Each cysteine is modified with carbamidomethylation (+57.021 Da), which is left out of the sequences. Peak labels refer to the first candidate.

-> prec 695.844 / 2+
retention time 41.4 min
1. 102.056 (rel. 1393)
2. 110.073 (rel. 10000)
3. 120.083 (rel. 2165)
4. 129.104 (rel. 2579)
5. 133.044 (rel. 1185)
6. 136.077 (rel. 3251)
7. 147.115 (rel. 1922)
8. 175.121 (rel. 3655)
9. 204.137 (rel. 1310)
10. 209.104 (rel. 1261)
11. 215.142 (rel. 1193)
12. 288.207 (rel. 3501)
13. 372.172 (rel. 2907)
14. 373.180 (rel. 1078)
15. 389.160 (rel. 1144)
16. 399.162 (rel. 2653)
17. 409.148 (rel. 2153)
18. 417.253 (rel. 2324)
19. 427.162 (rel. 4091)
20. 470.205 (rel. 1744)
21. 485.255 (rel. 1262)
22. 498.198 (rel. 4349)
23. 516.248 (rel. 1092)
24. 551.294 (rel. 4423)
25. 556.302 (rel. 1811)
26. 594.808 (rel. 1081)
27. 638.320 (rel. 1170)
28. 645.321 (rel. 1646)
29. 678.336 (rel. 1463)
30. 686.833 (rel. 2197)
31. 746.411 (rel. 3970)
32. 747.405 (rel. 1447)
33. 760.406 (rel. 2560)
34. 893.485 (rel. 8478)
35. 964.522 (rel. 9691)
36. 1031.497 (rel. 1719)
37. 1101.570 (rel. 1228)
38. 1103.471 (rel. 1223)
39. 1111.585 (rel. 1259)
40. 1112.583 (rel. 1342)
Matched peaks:
102.056 → E immonium
110.073 → H immonium
120.083 → F immonium
175.121 → y1+
209.104 → internal HA
215.142 → internal TL
288.207 → y2+
409.148 → b4-H2O+
417.253 → y3+
427.162 → b4+
470.205 → a5+
498.198 → b5+
551.294 → y9++
594.808 → y10++
638.320 → y11++
686.833 → parent-H2O++
746.411 → y6+
893.485 → y7+
964.522 → y8+
1101.570 → y9+
1103.471 → b10+
First choice: DSSHAFTLDELR
Est. probability: 99%
Explained intensity: 68%
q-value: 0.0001
Measured neutral mass: 1389.673 Da
Order not shown by the fragments: T7-D9

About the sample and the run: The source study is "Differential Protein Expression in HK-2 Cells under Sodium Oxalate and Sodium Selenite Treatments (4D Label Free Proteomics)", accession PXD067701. The sample was obtained from Homo sapiens. Enzymatic digestion was performed using trypsin. For these measurements the instrument was Q Exactive and fragmentation was done by HCD.